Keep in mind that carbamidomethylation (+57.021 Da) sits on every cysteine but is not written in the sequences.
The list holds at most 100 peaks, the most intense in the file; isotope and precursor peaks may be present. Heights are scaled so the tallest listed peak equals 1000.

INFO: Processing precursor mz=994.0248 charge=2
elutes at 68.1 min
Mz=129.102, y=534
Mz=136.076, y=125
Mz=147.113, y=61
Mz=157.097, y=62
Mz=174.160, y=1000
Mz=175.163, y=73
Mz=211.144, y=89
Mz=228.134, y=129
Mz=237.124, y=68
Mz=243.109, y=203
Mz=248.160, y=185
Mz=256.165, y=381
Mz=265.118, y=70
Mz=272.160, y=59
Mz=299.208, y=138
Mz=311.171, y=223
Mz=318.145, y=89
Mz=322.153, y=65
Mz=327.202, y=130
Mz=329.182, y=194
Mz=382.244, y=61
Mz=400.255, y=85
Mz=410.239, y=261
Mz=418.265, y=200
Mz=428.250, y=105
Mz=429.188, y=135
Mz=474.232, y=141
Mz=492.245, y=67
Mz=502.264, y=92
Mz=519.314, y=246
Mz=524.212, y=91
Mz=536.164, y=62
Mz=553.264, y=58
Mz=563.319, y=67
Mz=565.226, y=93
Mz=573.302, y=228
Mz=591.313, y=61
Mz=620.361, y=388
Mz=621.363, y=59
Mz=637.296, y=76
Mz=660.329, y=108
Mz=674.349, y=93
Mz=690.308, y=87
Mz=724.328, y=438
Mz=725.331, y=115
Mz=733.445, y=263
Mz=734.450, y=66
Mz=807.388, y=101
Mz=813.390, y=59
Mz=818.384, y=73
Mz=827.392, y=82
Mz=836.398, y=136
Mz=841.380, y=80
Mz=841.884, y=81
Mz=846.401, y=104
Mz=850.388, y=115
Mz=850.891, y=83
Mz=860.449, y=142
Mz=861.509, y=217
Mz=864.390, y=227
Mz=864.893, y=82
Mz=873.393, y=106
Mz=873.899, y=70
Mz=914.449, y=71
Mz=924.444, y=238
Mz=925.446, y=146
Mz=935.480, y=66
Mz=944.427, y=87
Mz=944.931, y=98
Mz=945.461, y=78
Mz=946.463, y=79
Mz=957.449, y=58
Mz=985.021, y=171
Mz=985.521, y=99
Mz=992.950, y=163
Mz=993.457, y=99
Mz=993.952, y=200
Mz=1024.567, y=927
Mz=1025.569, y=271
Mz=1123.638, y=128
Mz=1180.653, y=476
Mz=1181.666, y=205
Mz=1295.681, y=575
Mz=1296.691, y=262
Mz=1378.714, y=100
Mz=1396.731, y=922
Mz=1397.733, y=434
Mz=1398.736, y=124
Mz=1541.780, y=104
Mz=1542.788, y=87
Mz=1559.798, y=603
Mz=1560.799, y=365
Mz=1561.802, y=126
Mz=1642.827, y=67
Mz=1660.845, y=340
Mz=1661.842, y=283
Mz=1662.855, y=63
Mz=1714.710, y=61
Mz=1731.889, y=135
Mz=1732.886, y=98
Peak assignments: y1 +K (147.113), y2 +T (248.160), y4 +GL (418.265), y5 +T (519.314), y6 +T (620.361), y7 +L (733.445), y8 +Q (861.509), y9 +Y (1024.567), y10 +V (1123.638), y11 +G (1180.653), y12 +D (1295.681), y13 +T (1396.731), y14 +Y (1559.798), y15 +T (1660.845), y16 +A (1731.889), b2 +VG (157.097), b3 +V (256.165), b4 +A (327.202), b5 +T (428.250), b6 +Y (591.313), b8 +TD (807.388), y4-18 (400.255), y13-18 (1378.714), y14-18 (1541.780), y15-18 (1642.827), y18-18^2+ (935.480), b5-18 (410.239), b6-18 (573.302), b7-18 (674.349), b9-18 (846.401), b10-18 (945.461), a2 (129.102), a4 (299.208), a6 (563.319), precursor-18^2+ (985.021), GVA internal (228.134), TY-28 internal (237.124), TY internal (265.118), VAT internal (272.160), GVAT internal (329.182), imm(Y) (136.076), y6 M+1 (621.363), y7 M+1 (734.450), b10-18 M+1 (946.463), precursor-18^2+ M+1 (985.521), y9 M+1 (1025.569), y11 M+1 (1181.666), y12 M+1 (1296.691), y13 M+1 (1397.733), y13 M+2 (1398.736), y14-18 M+1 (1542.788), y14 M+1 (1560.799), y14 M+2 (1561.802), y15 M+1 (1661.842), y15 M+2 (1662.855), y16 M+1 (1732.886)
Leading candidate: VGVATYTDGVYQLTTGLTK
Match confidence: secure
Modifications: none
Monoisotopic mass: 1986.0310 Da
Precursor error: +2.0 ppm
Intensity explained: 67%
Precursor neutral mass: 1986.035 Da
Residues whose order the peaks leave open: V1-G2, G16-L17

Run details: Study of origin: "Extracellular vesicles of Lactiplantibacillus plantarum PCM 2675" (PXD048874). The sample: organism: Lactiplantibacillus plantarum; strain: PCM 2675; material: extracellular vesicles; medium: MRS agar. The digest was prepared with trypsin. Note that the instrument was Q Exactive HF.